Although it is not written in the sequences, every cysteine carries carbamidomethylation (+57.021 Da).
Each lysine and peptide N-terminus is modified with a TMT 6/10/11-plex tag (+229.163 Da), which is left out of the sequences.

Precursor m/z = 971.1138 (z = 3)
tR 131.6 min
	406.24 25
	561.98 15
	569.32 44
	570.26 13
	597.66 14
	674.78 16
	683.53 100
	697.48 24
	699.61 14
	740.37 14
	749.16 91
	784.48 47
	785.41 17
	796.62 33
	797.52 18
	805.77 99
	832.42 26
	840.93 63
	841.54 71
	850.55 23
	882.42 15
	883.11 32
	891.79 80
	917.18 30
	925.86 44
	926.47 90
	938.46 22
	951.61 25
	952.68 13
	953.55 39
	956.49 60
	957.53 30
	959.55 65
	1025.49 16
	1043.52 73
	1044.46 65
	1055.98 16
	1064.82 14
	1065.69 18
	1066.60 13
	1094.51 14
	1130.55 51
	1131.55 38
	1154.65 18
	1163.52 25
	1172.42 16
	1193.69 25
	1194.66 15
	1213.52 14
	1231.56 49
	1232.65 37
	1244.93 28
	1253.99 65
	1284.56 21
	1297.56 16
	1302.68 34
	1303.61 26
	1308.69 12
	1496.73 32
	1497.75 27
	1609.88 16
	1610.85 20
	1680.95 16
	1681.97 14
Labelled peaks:
y4: 406.24
y5 +Y: 569.32
y6 +Q: 697.48
y7 +S: 784.48
y8 +G: 841.54
y9 +N(deam): 956.49
y10 +S: 1043.52
y11 +S: 1130.55
y12 +T: 1231.56
y13 +A: 1302.68
b6: 850.55
b7 +T: 951.61
b8 +N: 1065.69
b9(2+) +G: 561.98
b10 +A: 1193.69
b11 +D: 1308.69
b13 +GM: 1496.73
b13(2+): 749.16
b14 +L: 1609.88
b14(2+): 805.77
b15 +A: 1680.95
b15(2+): 840.93
b16(2+) +T: 891.79
b20(2+): 1064.82
b22(2+) +SQ: 1172.42
b23(2+) +Y: 1253.99
b24(2+) +S: 1297.56
y9-H2O: 938.46
y10-H2O: 1025.49
y12-H2O: 1213.52
y14-H2O(2+): 699.61
b14-H2O(2+): 796.62
b16-H2O(2+): 882.42
y5 13C: 570.26
y7 13C: 785.41
b7 13C: 952.68
y9 13C: 957.53
b8 13C: 1066.60
y11 13C: 1131.55
b10 13C: 1194.66
y12 13C: 1232.65
y13 13C: 1303.61
b13 13C: 1497.75
b14 13C: 1610.85
b15 13C: 1681.97
Interpretation: FSASDLTNGADGMLATSSN(deam)GSQYSGSR (prob. 95%)
Molecular formula: C116[13C]4H188N33[15N]O48S
Monoisotopic mass: 2910.3140 Da
Precursor error: +1.9 ppm
Intensity explained: 69%
Bond coverage: 18 of 26
Species: Homo sapiens

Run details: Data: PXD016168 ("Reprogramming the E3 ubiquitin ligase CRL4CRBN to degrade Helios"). Species: Homo sapiens. Recorded for this sample: run type: fraction series; strain: Jurkat; material: cells; health: T-cell acute lymphoblastic leukemia cell line; time: 4 hours; tmt channels: vehicle (DMSO) x3, ALV1 1 µM, ALV2 1 µM; fraction: 16. Peptides were generated by digestion with trypsin. The mass spectrometer used was Orbitrap Fusion Lumos, with CID as the fragmentation method. The fragment scans are low resolution (about ±0.5 m/z).